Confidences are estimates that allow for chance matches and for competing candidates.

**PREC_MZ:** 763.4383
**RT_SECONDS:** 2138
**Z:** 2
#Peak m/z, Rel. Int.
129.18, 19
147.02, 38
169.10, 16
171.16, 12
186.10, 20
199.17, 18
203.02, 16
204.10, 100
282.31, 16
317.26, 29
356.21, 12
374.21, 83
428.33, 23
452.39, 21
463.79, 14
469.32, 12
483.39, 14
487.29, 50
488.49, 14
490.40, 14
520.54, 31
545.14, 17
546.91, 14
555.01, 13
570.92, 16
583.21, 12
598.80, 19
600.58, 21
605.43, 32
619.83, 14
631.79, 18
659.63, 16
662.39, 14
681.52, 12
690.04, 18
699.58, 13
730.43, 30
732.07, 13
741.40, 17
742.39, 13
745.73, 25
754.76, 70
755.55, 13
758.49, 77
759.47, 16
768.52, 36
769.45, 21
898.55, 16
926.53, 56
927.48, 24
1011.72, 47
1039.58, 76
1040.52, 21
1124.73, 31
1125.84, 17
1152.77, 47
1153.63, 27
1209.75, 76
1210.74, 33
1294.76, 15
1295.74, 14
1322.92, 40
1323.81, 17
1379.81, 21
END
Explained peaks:
y1	147.02
y2	204.10
y3	317.26
y4	374.21
y5	487.29
y6	600.58
y8	768.52
b5	545.14
b7	758.49
b8 2+	428.33
b9	926.53
b9 2+	463.79
b10	1039.58
b10 2+	520.54
b11	1152.77
b12	1209.75
b12 2+	605.43
b13	1322.92
b14	1379.81
y2-H2O	186.10
y4-H2O	356.21
y5-H2O	469.32
b7-NH3	741.40
a9	898.55
a1 or y1-H2O	129.18
precursor-H2O 2+	754.76
y5 M+1	488.49
b7 M+1	759.47
y8 M+1	769.45
b9 M+1	927.48
b10 M+1	1040.52
b11 M+1	1153.63
b12 M+1	1210.74
b13 M+1	1323.81
Candidate: RASTENVPAIIGLGK
Match confidence: confident
Formula: C66H116N20O21 | Calculated mass: 1524.8624 Da | Mass error: -0.2 ppm | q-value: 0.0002 | Source protein: Cysteine desulfurase IscS (iscS, B8I3D7) | Residues: 236-250 | Species: Ruminiclostridium cellulolyticum

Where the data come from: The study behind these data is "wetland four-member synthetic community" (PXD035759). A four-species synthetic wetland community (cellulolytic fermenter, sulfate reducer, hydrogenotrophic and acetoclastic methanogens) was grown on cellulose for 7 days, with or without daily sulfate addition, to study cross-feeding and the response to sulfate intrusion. Experimental condition: organism: Ruminiclostridium cellulolyticum + Desulfovibrio vulgaris + Methanospirillum hungatei + Methanosaeta concilii; strain: H10 + Hildenborough + JF-1 + GP6; material: cells (quad-culture cell pellet); medium: modified VM medium with 10 g/L cellulose. Protease for the digest: trypsin. Acquisition: HCD on LTQ Orbitrap Elite. Fragment masses are of low resolution, good to about 0.5 m/z.